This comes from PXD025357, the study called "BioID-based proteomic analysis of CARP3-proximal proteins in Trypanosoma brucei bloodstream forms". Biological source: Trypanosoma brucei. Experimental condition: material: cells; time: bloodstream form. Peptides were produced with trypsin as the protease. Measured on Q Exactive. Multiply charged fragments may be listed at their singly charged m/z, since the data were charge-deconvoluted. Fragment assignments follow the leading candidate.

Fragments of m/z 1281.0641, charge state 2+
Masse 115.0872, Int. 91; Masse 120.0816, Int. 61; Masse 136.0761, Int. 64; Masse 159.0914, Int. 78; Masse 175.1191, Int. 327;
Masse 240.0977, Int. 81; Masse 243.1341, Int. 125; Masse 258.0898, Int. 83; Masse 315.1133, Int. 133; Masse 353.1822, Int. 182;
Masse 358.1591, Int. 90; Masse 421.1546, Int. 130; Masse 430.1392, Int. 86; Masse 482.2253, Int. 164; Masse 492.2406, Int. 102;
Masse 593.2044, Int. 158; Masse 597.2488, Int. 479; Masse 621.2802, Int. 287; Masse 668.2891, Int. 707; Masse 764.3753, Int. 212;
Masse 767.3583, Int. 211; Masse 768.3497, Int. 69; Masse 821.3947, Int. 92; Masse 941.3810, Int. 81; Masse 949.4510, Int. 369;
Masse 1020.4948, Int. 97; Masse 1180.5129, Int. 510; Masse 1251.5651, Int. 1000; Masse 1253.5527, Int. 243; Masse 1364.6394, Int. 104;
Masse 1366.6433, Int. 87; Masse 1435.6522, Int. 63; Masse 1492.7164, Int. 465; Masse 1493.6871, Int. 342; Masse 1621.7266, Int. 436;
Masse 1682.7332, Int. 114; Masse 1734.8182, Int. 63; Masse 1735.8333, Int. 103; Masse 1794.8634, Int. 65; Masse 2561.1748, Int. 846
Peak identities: 136.0761 = immonium Y | 159.0914 = immonium W | 175.1191 = y1 | 243.1341 = LE internal | 258.0898 = PC(cam) internal | 315.1133 = GPC(cam) internal | 421.1546 = PC(cam)Y internal | 430.1392 = b4 | 492.2406 = y3 | 593.2044 = b5 | 621.2802 = y4 | 821.3947 = y6 | 949.4510 = y8 | 1020.4948 = y9 | 1180.5129 = y10 | 1251.5651 = y11 | 1364.6394 = y12 | 1492.7164 = y14 | 1621.7266 = y15 | 1734.8182 = y16 | 1735.8333 = y16 13C
Likeliest peptide: DGPC(cam)YYALEGAIAC(cam)AGATVEWMR - very strong
Modified residues: carbamidomethylation on C4 and carbamidomethylation on C14; Elemental formula: C111H165N29O35S3; Calculated monoisotopic mass: 2560.1185 Da; Precursor mass error: -1.9 ppm; Protein: Glycerol kinase, glycosomal (GK, Q9NJP9); Neutral mass: 2560.114 Da; Stretches of unproven order: D1-C4, Y6-A7, G10-A11, G16-A17, T18-V19, W21-M22